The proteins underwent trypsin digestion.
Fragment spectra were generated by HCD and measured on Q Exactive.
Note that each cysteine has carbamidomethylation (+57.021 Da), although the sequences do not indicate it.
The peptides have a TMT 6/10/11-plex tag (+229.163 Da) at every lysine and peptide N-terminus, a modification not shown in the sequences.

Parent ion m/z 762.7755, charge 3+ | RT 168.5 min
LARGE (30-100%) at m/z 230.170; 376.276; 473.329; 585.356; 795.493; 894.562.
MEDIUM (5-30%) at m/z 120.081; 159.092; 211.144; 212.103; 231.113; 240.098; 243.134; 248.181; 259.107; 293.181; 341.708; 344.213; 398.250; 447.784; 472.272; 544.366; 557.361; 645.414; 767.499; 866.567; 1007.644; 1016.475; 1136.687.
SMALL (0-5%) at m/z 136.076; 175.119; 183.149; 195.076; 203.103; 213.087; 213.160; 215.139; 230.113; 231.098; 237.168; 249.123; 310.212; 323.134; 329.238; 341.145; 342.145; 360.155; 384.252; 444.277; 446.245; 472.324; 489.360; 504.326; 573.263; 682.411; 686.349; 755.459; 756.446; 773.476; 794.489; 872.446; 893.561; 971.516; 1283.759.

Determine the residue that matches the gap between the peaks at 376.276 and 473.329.
With a residue mass of 97.053, proline (P) matches the gap of 97.053.

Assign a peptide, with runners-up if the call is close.
NQLPLVIEFTEQTAPK [99%]

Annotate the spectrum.
y(2): 473.329
b(3): 585.356
b(5): 795.493
b(6): 894.562
y(1): 376.276
intact tag: 230.170
b(2): 472.272
y(3): 544.366
b(7): 1007.644
F immonium: 120.081
y(4): 645.414
b(8): 1136.687
int(IE): 243.134
a(3): 557.361
a(6): 866.567
int(FT-H2O): 231.113
b(1): 344.213
a(5): 767.499
int(LP): 211.144
int(QT-H2O): 212.103
int(FT): 249.123
int(TE): 231.098
int(TE-H2O): 213.087
int(PLV): 310.212
a(2): 444.277
y(5)-NH3: 756.446
b(4): 682.411
y(5): 773.476
int(LP-CO): 183.149
y(2)^2+: 237.168
int(IE-CO): 215.139
b(9): 1283.759
int(LV): 213.160
y(5)-H2O: 755.459
int(TE-CO): 203.103
int(QT): 230.113

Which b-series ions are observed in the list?
b1, b2, b3, b4, b5, b6, b7, b8 and b9.